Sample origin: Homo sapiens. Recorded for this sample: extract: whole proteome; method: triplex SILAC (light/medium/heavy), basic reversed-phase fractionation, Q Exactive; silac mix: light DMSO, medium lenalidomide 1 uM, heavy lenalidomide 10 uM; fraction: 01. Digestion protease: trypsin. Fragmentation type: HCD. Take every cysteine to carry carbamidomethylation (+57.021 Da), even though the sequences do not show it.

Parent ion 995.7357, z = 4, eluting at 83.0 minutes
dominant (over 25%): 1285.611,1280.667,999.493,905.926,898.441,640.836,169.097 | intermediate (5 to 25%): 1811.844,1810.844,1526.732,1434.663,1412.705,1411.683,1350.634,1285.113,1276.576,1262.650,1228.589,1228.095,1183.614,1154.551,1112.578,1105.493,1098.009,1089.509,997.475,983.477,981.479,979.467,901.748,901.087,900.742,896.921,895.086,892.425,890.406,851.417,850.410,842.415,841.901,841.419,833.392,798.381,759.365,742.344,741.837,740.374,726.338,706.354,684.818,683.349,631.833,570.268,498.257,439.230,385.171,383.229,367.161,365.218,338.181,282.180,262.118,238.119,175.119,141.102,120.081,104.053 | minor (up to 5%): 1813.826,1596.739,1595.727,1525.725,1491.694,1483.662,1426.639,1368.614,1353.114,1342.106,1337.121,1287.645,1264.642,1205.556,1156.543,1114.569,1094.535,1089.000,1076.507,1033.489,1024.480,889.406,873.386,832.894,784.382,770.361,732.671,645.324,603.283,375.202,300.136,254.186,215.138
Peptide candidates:
  LNTHNRNEPEYNISQPGTEIFNMPAITGTGLMTYR	99%
Chemical formula: C172H267N49O56S2
Calculated mass: 3978.8993 Da
Explained intensity: 80%
Species: Homo sapiens
Stretches of unproven order: L1-E8, P16-T18
Labelled peaks: 175.119 (y1); 338.181 (y2); 439.230 (y3); 570.268 (y4); 683.349 (y5); 740.374 (y6); 841.419 (y7); 898.441 (y8); 999.493 (y9); 1112.578 (y10); 1183.614 (y11); 1280.667 (y12); 640.836 (y12(2+)); 1411.683 (y13); 706.354 (y13(2+)); 1525.725 (y14); 979.467 (b8); 1076.507 (b9); 1205.556 (b10); 603.283 (b10(2+)); 1368.614 (b11); 684.818 (b11(2+)); 741.837 (b12(2+)); 1595.727 (b13); 798.381 (b13(2+)); 841.901 (b14(2+)); 1810.844 (b15); 905.926 (b15(2+)); 1033.489 (b18(2+)); 1098.009 (b19(2+)); 1154.551 (b20(2+)); 1228.095 (b21(2+)); 1285.113 (b22(2+)); 1350.634 (b23(2+)); 900.742 (b23(3+)); 1434.663 (b25(2+)); 981.479 (y9-H2O); 1262.650 (y12-H2O); 631.833 (y12-H2O(2+)); 833.392 (b7-NH3); 832.894 (b14-H2O(2+)); 896.921 (b15-H2O(2+)); 1024.480 (b18-H2O(2+)); 1089.000 (b19-H2O(2+)); 1089.509 (b19-NH3(2+)); 1276.576 (b22-NH3(2+)); 1342.106 (b23-NH3(2+)); 141.102 (int(PA-CO)); 169.097 (int(PA)); 215.138 (int(IT)); 262.118 (int(FN)); 282.180 (int(PAI)); 300.136 (int(MPA)); 375.202 (int(IFN)); 383.229 (int(PAIT)); 385.171 (int(PGTE)); 498.257 (int(PGTEI)); 645.324 (int(PGTEIF)); 104.053 (imm(M)); 120.081 (imm(F)); 742.344 (b12(2+) M+1); 1228.589 (b21(2+) M+1); 1285.611 (b22(2+) M+1); 1526.732 (y14 M+1); 1596.739 (b13 M+1); 1811.844 (b15 M+1)